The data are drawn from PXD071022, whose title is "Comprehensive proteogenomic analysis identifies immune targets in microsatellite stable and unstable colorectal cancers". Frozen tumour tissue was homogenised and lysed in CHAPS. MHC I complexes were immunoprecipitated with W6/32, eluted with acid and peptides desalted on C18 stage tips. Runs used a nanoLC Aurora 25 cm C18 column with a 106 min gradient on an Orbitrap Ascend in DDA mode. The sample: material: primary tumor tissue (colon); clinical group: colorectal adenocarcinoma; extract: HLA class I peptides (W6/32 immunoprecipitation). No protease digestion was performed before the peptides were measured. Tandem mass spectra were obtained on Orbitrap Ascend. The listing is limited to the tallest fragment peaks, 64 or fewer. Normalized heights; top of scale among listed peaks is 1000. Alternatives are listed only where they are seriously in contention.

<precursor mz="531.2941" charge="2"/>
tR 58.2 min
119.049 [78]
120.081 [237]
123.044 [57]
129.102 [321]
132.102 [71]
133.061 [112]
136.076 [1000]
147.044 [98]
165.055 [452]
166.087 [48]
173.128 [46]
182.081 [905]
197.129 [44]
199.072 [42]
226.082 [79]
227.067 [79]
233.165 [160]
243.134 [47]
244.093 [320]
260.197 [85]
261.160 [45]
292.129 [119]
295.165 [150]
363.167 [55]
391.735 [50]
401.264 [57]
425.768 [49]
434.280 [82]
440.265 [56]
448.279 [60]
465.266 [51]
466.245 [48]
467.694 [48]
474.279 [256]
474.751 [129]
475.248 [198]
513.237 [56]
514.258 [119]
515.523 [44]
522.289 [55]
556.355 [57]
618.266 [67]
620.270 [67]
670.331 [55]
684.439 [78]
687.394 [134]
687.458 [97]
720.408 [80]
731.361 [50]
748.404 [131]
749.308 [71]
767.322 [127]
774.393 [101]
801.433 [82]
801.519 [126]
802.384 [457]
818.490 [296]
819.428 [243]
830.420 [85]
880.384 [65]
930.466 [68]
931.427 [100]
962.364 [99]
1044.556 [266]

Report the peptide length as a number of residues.
Its length is 9 residues.

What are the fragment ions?
132.102 = y1 | 260.197 = y2 | 687.458 = y6 | 818.490 = y7 | 244.093 = b2 | 618.266 = b5 | 802.384 = b7 | 465.266 = y8-NH3++ | 226.082 = b2-H2O | 227.067 = b2-NH3 | 774.393 = a7 | 522.289 = p-H2O++

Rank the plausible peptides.
1) DQMSRLAKL (prob. 0.99)

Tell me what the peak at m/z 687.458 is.
Ion y6 is the peak at m/z 687.458: the last 6 residues (SRLAKL), charge 1+.